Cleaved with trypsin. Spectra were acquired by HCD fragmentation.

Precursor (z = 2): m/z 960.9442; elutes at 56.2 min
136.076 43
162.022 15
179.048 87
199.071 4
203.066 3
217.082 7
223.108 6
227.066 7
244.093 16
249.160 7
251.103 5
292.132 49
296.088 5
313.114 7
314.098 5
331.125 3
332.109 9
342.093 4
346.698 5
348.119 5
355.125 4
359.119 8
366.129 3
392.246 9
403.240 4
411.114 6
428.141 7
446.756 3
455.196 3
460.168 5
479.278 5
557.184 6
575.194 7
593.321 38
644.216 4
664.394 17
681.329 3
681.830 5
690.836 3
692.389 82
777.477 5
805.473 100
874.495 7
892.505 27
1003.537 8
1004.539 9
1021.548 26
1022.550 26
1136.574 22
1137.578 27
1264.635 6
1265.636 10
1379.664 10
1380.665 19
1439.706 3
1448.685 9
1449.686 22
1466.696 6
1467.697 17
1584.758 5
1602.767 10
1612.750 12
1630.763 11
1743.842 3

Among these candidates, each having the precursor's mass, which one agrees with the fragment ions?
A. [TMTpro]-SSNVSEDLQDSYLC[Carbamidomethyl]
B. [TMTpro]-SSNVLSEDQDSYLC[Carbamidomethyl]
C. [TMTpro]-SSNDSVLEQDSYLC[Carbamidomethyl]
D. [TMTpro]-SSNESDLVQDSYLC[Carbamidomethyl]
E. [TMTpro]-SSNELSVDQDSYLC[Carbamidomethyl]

[TMTpro]-SSNVLSEDQDSYLC[Carbamidomethyl], candidate B. b and y ion matches: 11 for A, 14 for B, 10 for C, 10 for D and 11 for E.

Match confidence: 99%
Fragment assignments: b5 805.473; y1 179.048; b4 692.389; y2 292.132; immonium Y 136.076; b3 593.321; b8 13C 1137.578; b6 892.505; b7 13C 1022.550; b7 1021.548; b8 1136.574; a4 664.394; internal DQ 244.093; b10 1379.664; b9 13C 1265.636; b1 392.246; b7-H2O 13C 1004.539; b11-H2O 1448.685; internal SED 332.109; b7-H2O 1003.537; internal DQD 359.119; internal QDS-H2O 313.114; internal SE 217.082; b6-H2O 874.495; b11 1466.696; b9 1264.635; internal SY-CO 223.108; internal DSY-H2O 348.119; a5 777.477; b2 479.278; internal SED-H2O 314.098; internal SEDQ 460.168; internal SY 251.103; internal SE-H2O 199.071; internal QDS 331.125; internal DS 203.066; internal DSY 366.129; y3 455.196